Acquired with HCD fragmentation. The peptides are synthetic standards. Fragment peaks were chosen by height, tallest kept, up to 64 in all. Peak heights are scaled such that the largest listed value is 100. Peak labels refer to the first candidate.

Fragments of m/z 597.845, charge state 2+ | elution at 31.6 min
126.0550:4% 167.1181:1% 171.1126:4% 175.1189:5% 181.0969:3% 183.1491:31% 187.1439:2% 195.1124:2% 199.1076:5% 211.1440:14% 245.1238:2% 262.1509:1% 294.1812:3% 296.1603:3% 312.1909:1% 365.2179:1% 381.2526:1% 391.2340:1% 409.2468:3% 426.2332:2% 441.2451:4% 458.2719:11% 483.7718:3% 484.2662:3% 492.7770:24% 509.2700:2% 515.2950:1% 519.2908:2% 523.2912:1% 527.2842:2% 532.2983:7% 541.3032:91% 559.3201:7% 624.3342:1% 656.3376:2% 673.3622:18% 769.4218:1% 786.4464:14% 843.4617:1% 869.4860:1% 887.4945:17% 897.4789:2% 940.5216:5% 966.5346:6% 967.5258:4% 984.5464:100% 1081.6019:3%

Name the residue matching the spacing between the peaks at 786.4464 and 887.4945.
The gap amounts to 101.0481; the matching residue is threonine (T) at residue mass 101.0477.

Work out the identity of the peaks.
175.12 y1+, 262.15 y2+, 458.27 y4+, 559.32 y5+, 673.36 y6+, 786.45 y7+, 887.49 y8+, 984.55 y9+, 492.78 y9++, 1081.60 y10+, 541.30 y10++, 211.14 b2+, 409.25 b4+, 245.12 y2-NH3+, 441.25 y4-NH3+, 656.34 y6-NH3+, 769.42 y7-NH3+, 869.49 y8-H2O+, 966.53 y9-H2O+, 967.53 y9-NH3+, 483.77 y9-H2O++, 484.27 y9-NH3++, 532.30 y10-H2O++, 391.23 b4-H2O+, 183.15 a2+, 381.25 a4+, 167.12 PP-CO internal, 171.11 PT-CO internal, 181.10 PT-H2O internal, 195.11 PP internal, 199.11 PT internal, 294.18 PTL-H2O internal, 296.16 PPT internal, 312.19 PTL internal, 426.23 PTLN internal, 523.29 PPTLN internal, 527.28 PTLNT internal, 624.33 PPTLNT internal

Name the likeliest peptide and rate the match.
LPPTLNTPVSR - 99%

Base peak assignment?
m/z 984.5464 represents y9+, namely the last 9 residues (PTLNTPVSR), charge 1+.